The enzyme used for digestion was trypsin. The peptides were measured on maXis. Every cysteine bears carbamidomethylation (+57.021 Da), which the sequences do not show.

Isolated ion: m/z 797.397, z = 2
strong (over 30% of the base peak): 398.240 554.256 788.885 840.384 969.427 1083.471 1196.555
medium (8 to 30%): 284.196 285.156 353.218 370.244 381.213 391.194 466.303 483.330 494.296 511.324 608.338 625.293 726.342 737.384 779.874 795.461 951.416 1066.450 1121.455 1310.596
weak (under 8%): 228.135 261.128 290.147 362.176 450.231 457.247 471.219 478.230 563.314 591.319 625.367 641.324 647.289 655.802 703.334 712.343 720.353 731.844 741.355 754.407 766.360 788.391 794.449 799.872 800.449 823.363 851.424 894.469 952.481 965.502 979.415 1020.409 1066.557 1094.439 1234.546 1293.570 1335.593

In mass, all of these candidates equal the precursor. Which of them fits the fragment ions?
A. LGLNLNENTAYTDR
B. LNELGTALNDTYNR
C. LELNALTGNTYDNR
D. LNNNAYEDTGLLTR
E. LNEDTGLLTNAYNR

Option A.

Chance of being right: 0.99
Assignments:
* 290.147 = y2
* 391.194 = y3
* 554.256 = y4
* 625.293 = y5
* 726.342 = y6
* 840.384 = y7
* 969.427 = y8
* 1083.471 = y9
* 1196.555 = y10
* 1310.596 = y11
* 655.802 = y11^2
* 712.343 = y12^2
* 284.196 = b3
* 398.240 = b4
* 511.324 = b5
* 625.367 = b6
* 754.407 = b7
* 823.363 = y7-NH3
* 951.416 = y8-H2O
* 1066.450 = y9-NH3
* 1293.570 = y11-NH3
* 647.289 = y11-NH3^2
* 703.334 = y12-H2O^2
* 731.844 = y13-H2O^2
* 381.213 = b4-NH3
* 494.296 = b5-NH3
* 608.338 = b6-NH3
* 737.384 = b7-NH3
* 851.424 = b8-NH3
* 952.481 = b9-NH3
* 370.244 = a4
* 483.330 = a5
* 788.391 = prec-H2O^2
* 788.885 = prec-NH3^2
* 228.135 = internal LN
* 285.156 = internal GLN
* 471.219 = internal NLNE